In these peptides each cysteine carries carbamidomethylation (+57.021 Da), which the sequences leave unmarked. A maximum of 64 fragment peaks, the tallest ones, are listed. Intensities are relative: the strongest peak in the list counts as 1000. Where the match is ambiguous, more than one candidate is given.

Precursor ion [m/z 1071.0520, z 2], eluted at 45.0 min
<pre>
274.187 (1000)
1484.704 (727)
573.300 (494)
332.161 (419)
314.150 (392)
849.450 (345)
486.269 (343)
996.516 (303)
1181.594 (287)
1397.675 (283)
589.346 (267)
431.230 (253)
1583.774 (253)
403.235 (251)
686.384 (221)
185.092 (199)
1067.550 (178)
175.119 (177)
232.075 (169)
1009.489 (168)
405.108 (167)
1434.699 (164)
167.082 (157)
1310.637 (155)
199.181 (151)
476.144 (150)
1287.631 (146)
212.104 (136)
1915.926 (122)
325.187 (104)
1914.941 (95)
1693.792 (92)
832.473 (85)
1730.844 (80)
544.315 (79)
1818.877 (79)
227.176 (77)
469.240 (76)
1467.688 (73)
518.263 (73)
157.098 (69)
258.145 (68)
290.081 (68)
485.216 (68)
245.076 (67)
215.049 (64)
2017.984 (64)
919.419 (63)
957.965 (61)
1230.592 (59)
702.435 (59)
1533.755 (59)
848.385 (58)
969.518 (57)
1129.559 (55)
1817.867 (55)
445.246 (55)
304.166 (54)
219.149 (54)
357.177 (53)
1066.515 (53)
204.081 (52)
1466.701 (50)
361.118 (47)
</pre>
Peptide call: LLPSFVSSENAFYLSPDVR (confident)
Formula: C99H149N23O30
Monoisotopic mass: 2140.0841 Da
Precursor error: +2.5 ppm
Bonds covered: 16 of 18
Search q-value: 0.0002
Neutral mass: 2140.089 Da
Order not shown by the fragments: P16-D17
Peak annotations:
157.10	int(PS-CO)
167.08	int(PS-H2O)
175.12	y1
185.09	int(PS)
199.18	a2
227.18	b2
274.19	y2
314.15	int(PSF-H2O)
332.16	int(PSF)
431.23	int(PSFV)
445.25	int(LPSF)
469.24	y4-NH3
486.27	y4
518.26	int(PSFVS)
573.30	y5
686.38	y6
849.45	y7
957.97	y17^2+
996.52	y8
1067.55	y9
1181.59	y10
1310.64	y11
1397.68	y12
1466.70	y13-H2O
1467.69	y13-NH3
1484.70	y13
1583.77	y14
1730.84	y15
1817.87	y16
1818.88	y16 isotope
1914.94	y17

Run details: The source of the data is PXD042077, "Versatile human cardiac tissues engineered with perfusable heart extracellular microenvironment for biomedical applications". The specimen is from Sus scrofa domesticus. Recorded for this sample: material: decellularized heart extracellular matrix hydrogel. The digest was prepared with trypsin. Precursors were fragmented using HCD; instrument: Q Exactive HF.